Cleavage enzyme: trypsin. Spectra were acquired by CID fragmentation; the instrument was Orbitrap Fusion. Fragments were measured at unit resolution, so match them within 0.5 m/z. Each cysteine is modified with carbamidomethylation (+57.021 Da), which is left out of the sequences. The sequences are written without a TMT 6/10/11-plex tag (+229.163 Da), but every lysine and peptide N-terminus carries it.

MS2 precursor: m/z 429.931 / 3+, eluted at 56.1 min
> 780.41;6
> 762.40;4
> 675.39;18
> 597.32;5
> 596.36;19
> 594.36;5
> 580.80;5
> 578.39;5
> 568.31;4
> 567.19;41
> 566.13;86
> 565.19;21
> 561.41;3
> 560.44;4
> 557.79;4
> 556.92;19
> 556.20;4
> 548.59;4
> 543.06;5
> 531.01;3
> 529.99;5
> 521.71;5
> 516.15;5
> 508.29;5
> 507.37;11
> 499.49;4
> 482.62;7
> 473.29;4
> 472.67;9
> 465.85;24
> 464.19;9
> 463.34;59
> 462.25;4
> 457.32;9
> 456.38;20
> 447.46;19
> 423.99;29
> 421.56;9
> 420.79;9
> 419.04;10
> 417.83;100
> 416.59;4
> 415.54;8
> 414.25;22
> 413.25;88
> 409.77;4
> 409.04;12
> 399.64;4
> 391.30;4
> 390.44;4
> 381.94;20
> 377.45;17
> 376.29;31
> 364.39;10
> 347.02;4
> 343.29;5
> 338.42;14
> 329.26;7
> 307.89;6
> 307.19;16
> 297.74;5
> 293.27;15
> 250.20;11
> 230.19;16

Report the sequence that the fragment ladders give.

With a charge of 3+, the precursor at m/z 429.931 amounts to 1286.771 Da as a neutral molecule.

Take water plus a proton (19.018) as the start and read the y series from the C-terminus:
y1 376.29: +357.27 = K(+229.16)
y2 463.34: +87.05 = S
y3 578.39: +115.05 = D
y4 675.39: +97.00 = P
MH+ exceeds the last y ion by 612.39, corresponding to a gap, not read here

b fragments, read from the N-terminus, starting with one proton (1.007):
b1 343.29: +342.28 = L/I with the terminal +229.16
b2 499.49: +156.20 = R

b 499.49 plus y 675.39 differs from the neutral mass plus two protons by 113.91 = N

The match is the peptide LRNPDSK. Its calculated mass is 1286.771 Da. The steps do not tell L from I, so the letters chosen there are not shown by the ladders.

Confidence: 99%
Fragment assignments: y1 376.29, y2 463.34, y3 578.39, y4 675.39, y4(2+) 338.42, y6(2+) 473.29, b1 343.29, b2 499.49, b2(2+) 250.20, b3(2+) 307.19, b5(2+) 413.25, b3-NH3 596.36, parent-H2O(3+) 423.99, y2 M+1 464.19, b3-NH3 M+1 597.32